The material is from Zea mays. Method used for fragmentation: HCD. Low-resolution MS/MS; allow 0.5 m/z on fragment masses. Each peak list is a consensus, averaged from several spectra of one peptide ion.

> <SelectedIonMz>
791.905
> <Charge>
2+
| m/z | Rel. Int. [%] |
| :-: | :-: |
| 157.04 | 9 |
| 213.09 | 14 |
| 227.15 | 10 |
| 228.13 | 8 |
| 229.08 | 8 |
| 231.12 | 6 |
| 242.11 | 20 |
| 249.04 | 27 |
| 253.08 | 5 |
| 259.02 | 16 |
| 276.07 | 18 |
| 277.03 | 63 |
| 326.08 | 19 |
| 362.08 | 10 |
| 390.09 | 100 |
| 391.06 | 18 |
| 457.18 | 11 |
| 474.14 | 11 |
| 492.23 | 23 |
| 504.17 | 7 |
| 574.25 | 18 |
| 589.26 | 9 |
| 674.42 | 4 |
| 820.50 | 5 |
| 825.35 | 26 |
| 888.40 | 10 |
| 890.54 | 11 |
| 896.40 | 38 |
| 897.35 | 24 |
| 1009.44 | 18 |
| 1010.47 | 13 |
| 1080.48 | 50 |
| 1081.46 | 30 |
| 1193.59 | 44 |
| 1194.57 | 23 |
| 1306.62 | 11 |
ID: M[+15.9949]EIIAIAGYITDEK
Probability: 99%
Also possible: none close
PTMs: oxidation on M1
Elemental formula: C70H115N15O24S
Intensity explained: 76%
Labelled peaks: 276.07: y2, 492.23: y4, 825.35: y7, 896.40: y8, 1009.44: y9, 1080.48: y10, 1193.59: y11, 1306.62: y12, 277.03: b2, 390.09: b3, 574.25: b5, 474.14: y4-H2O, 249.04: a2, 362.08: a3, 259.02: b2-H2O or y2-NH3, 897.35: y8+i, 1010.47: y9+i, 1081.46: y10+i, 1194.57: y11+i